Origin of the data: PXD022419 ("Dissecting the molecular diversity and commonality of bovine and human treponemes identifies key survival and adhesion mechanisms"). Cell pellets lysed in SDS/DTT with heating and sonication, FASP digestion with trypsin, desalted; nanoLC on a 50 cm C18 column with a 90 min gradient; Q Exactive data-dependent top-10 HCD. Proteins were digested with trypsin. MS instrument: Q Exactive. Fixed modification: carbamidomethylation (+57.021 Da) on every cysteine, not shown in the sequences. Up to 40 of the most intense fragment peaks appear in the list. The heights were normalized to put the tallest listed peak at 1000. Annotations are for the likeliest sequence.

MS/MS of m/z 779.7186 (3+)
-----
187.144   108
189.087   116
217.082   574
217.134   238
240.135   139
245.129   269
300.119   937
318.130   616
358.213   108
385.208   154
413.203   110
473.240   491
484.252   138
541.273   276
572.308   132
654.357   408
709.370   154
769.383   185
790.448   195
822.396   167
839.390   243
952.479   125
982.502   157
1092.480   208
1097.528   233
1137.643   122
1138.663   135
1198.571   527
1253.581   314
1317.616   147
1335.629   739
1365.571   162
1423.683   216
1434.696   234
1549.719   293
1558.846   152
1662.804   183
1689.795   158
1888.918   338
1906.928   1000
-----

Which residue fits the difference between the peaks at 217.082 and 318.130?
The gap comes to 101.048. The residue that fits is threonine (T), residue mass 101.048.

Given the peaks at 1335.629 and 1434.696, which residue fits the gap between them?
Spacing 99.067 -> valine (V), residue mass 99.068.

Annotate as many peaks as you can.
484.252 (y4); 541.273 (y5 +G); 654.357 (y6 +I); 769.383 (y7 +D); 982.502 (y9 +NV); 1097.528 (y10 +D); 1198.571 (y11 +T); 1335.629 (y12 +H); 1434.696 (y13 +V); 1549.719 (y14 +D); 1662.804 (y15 +I); 1906.928 (y17 +PF); 217.082 (b2 +TD); 318.130 (b3 +T); 1317.616 (y12-18); 1888.918 (y17-18); 300.119 (b3-18); 413.203 (b4-18); 189.087 (a2); 217.134 (internal-PF-28); 245.129 (internal-PF); 358.213 (internal-IPF); 385.208 (internal-VDIG); 473.240 (internal-PFID); 572.308 (internal-PFIDV); 709.370 (internal-PFIDVH)

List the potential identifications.
TDTIPFIDVHTDNVDIGHEAK
Match probability: 0.99

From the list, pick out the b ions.
b2 and b3.

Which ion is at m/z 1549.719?
m/z 1549.719 is assigned as y14, that is, the last 14 residues (DVHTDNVDIGHEAK), charge 1+.

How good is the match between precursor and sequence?
Against the calculated m/z of 779.7168, the error is +2.4 ppm.